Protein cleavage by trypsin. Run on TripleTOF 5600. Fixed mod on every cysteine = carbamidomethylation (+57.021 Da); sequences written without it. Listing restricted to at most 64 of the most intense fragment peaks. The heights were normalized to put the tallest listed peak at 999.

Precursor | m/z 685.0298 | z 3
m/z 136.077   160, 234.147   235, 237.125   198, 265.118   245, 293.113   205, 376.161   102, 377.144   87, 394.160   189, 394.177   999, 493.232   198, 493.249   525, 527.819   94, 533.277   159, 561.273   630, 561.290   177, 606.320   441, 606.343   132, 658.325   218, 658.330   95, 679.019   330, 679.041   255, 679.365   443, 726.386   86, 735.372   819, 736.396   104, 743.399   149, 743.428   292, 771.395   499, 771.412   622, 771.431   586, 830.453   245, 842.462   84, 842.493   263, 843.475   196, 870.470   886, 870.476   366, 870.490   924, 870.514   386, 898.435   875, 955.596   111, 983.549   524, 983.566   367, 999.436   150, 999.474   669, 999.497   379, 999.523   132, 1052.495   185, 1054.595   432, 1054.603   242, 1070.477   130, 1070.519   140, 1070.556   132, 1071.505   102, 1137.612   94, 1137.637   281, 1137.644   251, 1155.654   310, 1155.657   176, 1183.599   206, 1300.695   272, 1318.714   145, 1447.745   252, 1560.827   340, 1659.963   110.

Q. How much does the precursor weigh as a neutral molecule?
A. By the relation M = (m/z − 1.00728) × 3, M is 2052.068 Da.

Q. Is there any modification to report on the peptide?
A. No modification to report.

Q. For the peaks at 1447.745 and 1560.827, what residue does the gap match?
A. Here the gap is 113.082, a match for leucine or isoleucine (L/I) with its residue mass of 113.084.

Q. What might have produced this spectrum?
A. RPGSYPIVLATYEIVCSK
How sure: 0.99

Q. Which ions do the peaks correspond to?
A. 136.08 -> immonium Y, 234.15 -> y2, 237.13 -> int TY-CO, 265.12 -> int TY, 293.11 -> int YE, 376.16 -> y3-H2O, 377.14 -> y3-NH3, 394.16 -> int TYE, 394.18 -> y3, 493.25 -> y4, 561.27 -> b5, 606.32 -> y5, 658.33 -> b6, 679.02 -> parent-H2O+++, 679.37 -> parent-NH3+++, 735.37 -> y6, 771.41 -> b7, 830.45 -> b15++, 842.49 -> a8, 870.49 -> b8, 898.44 -> y7, 983.57 -> b9, 999.47 -> y8, 1052.50 -> y9-H2O, 1054.60 -> b10, 1070.52 -> y9, 1137.64 -> b11-H2O, 1155.65 -> b11, 1183.60 -> y10, 1300.70 -> b12-H2O, 1318.71 -> b12, 1447.75 -> b13, 1560.83 -> b14